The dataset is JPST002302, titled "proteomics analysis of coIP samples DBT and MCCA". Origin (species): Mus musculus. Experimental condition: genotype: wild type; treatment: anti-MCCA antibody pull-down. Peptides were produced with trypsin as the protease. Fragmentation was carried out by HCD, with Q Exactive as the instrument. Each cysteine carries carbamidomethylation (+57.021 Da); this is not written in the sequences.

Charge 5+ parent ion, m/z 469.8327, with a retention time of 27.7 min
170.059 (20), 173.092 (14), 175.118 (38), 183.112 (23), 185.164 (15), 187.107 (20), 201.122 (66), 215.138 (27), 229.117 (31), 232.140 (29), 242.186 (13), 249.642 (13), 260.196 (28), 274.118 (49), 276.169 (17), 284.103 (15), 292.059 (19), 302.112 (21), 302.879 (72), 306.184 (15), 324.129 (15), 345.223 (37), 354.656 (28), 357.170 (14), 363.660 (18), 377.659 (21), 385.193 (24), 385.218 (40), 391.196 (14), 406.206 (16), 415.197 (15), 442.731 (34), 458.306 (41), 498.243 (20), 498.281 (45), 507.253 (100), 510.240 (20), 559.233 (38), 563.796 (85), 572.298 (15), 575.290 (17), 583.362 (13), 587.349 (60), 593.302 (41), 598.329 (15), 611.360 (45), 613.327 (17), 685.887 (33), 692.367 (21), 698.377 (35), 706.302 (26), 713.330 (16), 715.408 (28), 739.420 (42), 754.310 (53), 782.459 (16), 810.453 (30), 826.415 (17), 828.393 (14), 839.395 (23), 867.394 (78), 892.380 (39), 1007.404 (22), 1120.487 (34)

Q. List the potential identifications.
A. IDWFKDEADVLEDDRTHIK
Certainty: firm

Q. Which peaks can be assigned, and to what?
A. a2 201.122; b2 229.117; y2-H2O 242.186; y2 260.196; y6 2+ 385.218; int. FKD 391.196; b3 415.197; y7 2+ 442.731; y8-H2O 2+ 498.243; y8 2+ 507.253; int. DRTH 510.240; y9 2+ 563.796; y10 2+ 613.327; y14 2+ 828.393; b9 1120.487
Probably mixed in: EGHVGLVQELLGR/3 at m/z 469.60, with y1 175.118; y2 232.140; b3 324.129; y3 345.223; y4 458.306; y5 587.349; b6 593.302; b7 692.367; y6 715.408